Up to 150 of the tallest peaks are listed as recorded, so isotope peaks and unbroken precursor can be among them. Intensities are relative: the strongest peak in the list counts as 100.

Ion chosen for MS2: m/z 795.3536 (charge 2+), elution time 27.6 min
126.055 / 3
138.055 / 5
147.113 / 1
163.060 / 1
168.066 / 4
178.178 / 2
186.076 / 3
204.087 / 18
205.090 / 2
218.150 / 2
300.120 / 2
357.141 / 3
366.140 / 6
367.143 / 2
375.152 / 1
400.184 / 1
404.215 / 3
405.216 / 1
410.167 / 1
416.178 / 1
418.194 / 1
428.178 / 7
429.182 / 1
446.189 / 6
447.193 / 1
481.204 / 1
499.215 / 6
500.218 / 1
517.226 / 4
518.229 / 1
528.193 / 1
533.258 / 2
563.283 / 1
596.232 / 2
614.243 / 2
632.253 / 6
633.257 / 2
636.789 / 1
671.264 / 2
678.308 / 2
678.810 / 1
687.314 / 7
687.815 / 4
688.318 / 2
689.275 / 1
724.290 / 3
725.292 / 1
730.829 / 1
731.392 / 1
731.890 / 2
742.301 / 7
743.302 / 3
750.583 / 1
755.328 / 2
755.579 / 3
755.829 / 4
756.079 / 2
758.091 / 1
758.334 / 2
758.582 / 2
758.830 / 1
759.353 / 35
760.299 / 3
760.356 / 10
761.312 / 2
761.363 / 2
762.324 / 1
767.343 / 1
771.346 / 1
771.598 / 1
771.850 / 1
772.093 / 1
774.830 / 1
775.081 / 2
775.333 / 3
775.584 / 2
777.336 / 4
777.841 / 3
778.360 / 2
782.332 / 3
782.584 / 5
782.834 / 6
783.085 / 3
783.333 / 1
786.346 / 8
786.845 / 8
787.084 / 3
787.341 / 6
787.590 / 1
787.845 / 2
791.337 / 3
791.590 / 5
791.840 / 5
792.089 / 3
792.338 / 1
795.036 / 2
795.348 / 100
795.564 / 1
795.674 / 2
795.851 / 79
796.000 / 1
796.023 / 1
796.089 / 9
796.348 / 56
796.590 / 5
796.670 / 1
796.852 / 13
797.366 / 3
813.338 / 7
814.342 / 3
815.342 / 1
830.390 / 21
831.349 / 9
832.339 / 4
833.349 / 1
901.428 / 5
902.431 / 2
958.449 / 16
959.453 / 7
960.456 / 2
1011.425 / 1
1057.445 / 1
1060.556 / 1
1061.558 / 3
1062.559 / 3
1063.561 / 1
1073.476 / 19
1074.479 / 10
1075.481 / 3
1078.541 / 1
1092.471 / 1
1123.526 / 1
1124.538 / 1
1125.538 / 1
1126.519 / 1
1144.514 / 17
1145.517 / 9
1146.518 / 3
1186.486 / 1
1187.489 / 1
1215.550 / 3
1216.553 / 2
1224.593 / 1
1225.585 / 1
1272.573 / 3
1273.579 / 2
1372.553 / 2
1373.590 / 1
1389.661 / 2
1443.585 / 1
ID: ESTGAADGAAPEEGEAK
Match probability: 0.99
Modified residues: none | Elemental formula: C63H100N18O30 | Calculated mass: 1588.6853 Da | Intensity explained: 65% | Bond coverage: 14 of 16 | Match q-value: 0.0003 | Specificity: one end was not made by the enzyme | Order not fixed by the main ion series: P11-E12, G14-E15
Peak identities: 147.113: y1 | 218.150: y2 | 300.120: b3-H2O | 357.141: b4-H2O | 375.152: b4 | 404.215: y4 | 405.216: y4 isotope | 418.194: a5 | 428.178: b5-H2O | 429.182: b5-H2O isotope | 446.189: b5 | 447.193: b5 isotope | 499.215: b6-H2O | 500.218: b6-H2O isotope | 517.226: b6 | 518.229: b6 isotope | 533.258: y5 | 614.243: b7-H2O | 632.253: b7 | 633.257: b7 isotope | 636.789: y14++ | 671.264: b8-H2O | 678.308: y15-H2O++ | 678.810: y15-H2O++ isotope | 687.314: y15++ | 687.815: y15++ isotope | 688.318: y15++ 2nd isotope | 689.275: b8 | 730.829: y16++ | 742.301: b9-H2O | 743.302: b9-H2O isotope | 759.353: y7 | 760.356: y7 isotope | 761.363: y7 2nd isotope | 786.346: parent-H2O++ | 786.845: parent-H2O++ isotope | 787.341: parent-H2O++ 2nd isotope | 787.845: parent-H2O++ 3rd isotope | 795.348: parent++ | 795.851: parent++ isotope | 813.338: b10-H2O | 814.342: b10-H2O isotope | 815.342: b10-H2O 2nd isotope | 830.390: y8 | 831.349: b10 | 901.428: y9 | 902.431: y9 isotope | 958.449: y10 | 959.453: y10 isotope | 960.456: y10 2nd isotope | 1057.445: b12 | 1073.476: y11 | 1074.479: y11 isotope | 1075.481: y11 2nd isotope | 1144.514: y12 | 1145.517: y12 isotope | 1146.518: y12 2nd isotope | 1186.486: b13 | 1187.489: b13 isotope | 1215.550: y13 | 1216.553: y13 isotope | 1272.573: y14 | 1273.579: y14 isotope | 1372.553: b15 | 1443.585: b16

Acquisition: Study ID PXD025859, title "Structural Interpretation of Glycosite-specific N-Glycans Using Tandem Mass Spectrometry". Conditions of this sample: organism: Mus musculus; material: brain; treatment: sialidase. The proteins were cleaved with trypsin. The instrument was Orbitrap Fusion Lumos, and the fragmentation method was HCD.